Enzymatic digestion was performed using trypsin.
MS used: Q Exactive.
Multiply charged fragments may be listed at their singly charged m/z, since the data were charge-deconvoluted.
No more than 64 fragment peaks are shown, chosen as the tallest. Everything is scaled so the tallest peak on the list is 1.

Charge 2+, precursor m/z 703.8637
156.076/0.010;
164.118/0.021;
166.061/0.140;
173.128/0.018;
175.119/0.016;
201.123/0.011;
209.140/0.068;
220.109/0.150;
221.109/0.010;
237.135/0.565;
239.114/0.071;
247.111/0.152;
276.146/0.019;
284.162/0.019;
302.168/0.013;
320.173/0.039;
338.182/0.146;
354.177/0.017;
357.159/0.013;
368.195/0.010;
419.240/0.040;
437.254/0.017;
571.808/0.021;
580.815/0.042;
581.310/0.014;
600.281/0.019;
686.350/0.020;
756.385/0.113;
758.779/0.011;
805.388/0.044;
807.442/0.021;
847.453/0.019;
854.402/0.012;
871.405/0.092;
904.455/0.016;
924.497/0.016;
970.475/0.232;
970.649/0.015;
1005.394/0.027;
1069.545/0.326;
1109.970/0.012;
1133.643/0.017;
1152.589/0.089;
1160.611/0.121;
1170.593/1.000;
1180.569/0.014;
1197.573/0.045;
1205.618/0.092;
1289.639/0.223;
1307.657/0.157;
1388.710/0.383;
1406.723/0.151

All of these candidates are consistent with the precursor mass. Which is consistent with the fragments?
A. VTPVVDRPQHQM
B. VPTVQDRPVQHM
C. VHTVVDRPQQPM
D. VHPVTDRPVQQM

C, sequence VHTVVDRPQQPM. Matched fragment ions of the b and y series: 2 for A, 1 for B, 14 for C and 3 for D.

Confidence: 99%
Assigned peaks:
173.128: int. TV-CO
201.123: int. TV
209.140: a2
237.135: b2
239.114: int. HT
247.111: y2
320.173: b3-H2O
338.182: b3
354.177: int. PQQ
357.159: y3-H2O
419.240: b4-H2O
437.254: b4
571.808: b10-H2O++
580.815: b10++
600.281: y5
756.385: y6
807.442: b7
871.405: y7
970.475: y8
1069.545: y9
1152.589: y10-H2O
1160.611: b10
1170.593: y10
1289.639: y11-H2O
1307.657: y11
1406.723: prec